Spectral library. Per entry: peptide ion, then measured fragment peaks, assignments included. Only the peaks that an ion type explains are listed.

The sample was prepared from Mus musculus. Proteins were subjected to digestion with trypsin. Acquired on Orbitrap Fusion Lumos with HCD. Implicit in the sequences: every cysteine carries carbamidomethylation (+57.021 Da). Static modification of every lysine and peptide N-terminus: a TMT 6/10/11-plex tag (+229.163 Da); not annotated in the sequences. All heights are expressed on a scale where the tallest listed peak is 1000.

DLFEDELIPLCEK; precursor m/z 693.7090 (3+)
[120.081, 257] = imm(F)
[183.149, 271] = internal IP-CO
[211.144, 95] = internal IP
[230.170, 365] = intact tag
[345.197, 111] = b1
[376.275, 531] = y1
[438.247, 88] = y5²⁺
[458.280, 143] = b2
[505.318, 225] = y2
[605.350, 148] = b3
[665.349, 636] = y3
[734.392, 143] = b4
[778.433, 138] = y4
[849.419, 567] = b5
[875.485, 708] = y5
[950.466, 162] = a6
[978.461, 1000] = b6
[1063.554, 72] = a7
[1064.553, 94] = a7 iso1
[1091.546, 341] = b7
[1092.548, 345] = b7 iso1
How sure: confident, 99%

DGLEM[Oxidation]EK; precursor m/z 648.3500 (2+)
[230.170, 171] = intact tag
[317.203, 16] = a1
[345.198, 362] = b1
[376.276, 78] = y1
[402.219, 15] = b2
[487.308, 28] = a3
[505.319, 39] = y2
[515.303, 26] = b3
[588.356, 58] = y3-CH4SO
[616.351, 1000] = a4
[644.346, 55] = b4
[717.398, 29] = y4-CH4SO
[727.383, 17] = b5-CH4SO
[856.425, 34] = b6-CH4SO
[887.504, 377] = y6-CH4SO
[951.502, 55] = y6
How sure: confident, 99%